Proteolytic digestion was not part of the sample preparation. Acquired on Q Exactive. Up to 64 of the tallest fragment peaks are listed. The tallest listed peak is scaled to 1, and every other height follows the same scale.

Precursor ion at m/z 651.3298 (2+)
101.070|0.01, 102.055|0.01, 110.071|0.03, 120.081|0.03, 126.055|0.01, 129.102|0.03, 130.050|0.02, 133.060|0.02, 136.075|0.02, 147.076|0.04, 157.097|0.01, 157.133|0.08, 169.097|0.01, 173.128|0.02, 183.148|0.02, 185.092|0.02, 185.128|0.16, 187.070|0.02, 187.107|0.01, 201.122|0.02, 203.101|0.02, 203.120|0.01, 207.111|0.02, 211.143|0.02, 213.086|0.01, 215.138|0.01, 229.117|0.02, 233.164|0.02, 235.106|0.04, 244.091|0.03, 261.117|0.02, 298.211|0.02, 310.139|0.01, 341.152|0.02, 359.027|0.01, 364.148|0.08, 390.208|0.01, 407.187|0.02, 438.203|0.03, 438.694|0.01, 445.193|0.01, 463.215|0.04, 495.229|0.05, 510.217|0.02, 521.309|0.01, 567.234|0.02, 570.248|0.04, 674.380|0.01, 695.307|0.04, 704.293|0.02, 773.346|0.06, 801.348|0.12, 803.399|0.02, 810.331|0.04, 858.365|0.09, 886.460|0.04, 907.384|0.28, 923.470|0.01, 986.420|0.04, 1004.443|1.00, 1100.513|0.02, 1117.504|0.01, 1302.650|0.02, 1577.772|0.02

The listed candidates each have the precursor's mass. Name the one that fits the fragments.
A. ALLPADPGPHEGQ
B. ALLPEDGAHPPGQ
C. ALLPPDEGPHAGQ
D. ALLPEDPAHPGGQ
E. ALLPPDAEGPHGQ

E, ALLPPDAEGPHGQ. Matched b and y ions stand at 5 for A, 5 for B, 7 for C, 7 for D and 10 for E.

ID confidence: 99%
Peak labels:
1004.443,y10
907.384,y9
185.128,b2
157.133,a2
495.229,y5
810.331,y8
986.420,y10-H2O
695.307,y7
147.076,y1
438.203,y4
110.071,Imm-H
298.211,b3
341.152,y3
510.217,internal PPDAE
183.148,internal LP-CO
185.092,internal PD-CO
130.050,y1-NH3
211.143,internal LP
187.070,y2-NH3
567.234,internal PPDAEG
101.070,Imm-Q
102.055,Imm-E
213.086,internal PD
445.193,y9-H2O 2+
310.139,internal PPD